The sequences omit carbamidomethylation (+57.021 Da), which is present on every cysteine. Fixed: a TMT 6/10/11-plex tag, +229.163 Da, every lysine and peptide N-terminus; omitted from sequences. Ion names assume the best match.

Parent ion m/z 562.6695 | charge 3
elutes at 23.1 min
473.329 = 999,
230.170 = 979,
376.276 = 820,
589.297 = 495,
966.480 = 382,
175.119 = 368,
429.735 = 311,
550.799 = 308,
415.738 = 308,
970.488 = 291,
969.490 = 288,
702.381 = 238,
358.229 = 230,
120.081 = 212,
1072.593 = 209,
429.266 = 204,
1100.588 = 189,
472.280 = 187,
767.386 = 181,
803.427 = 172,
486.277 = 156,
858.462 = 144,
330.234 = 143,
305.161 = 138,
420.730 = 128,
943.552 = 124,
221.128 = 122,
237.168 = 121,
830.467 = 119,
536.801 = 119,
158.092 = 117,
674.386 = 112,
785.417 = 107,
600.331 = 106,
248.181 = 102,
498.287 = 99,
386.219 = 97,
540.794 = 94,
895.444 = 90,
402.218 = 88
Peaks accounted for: y1 +K at 376.28; y2 +P at 473.33; y2²⁺ at 237.17; y4²⁺ +EI at 358.23; b6²⁺ at 386.22; b7 +S at 858.46; b7²⁺ at 429.74; b8²⁺ +L at 486.28; b9 +E at 1100.59; b9²⁺ at 550.80; b4-NH3 at 600.33; b7-H2O²⁺ at 420.73; a7 at 830.47; a9 at 1072.59; tag ion at 230.17
Rank 1: RGSSPGSLEIPK
Confidence: very high, 99%
Modifications: only the fixed ones | Formula: C68[13C]8H130N18[15N]2O22 | Calculated monoisotopic mass: 1684.9878 Da | Matched intensity: 51% | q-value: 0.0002 | Observed mass: 1684.987 Da
Likely interfering peptide: QACLTFR (2+), giving y1 at 175.12; b2 at 429.27; b3 at 589.30; b4 at 702.38; y6 at 767.39; b5 at 803.43

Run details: Sample from Rattus norvegicus. Sample details: material: whole brain. Digestion enzyme: trypsin. Acquisition details: instrument Orbitrap Fusion, fragmentation HCD.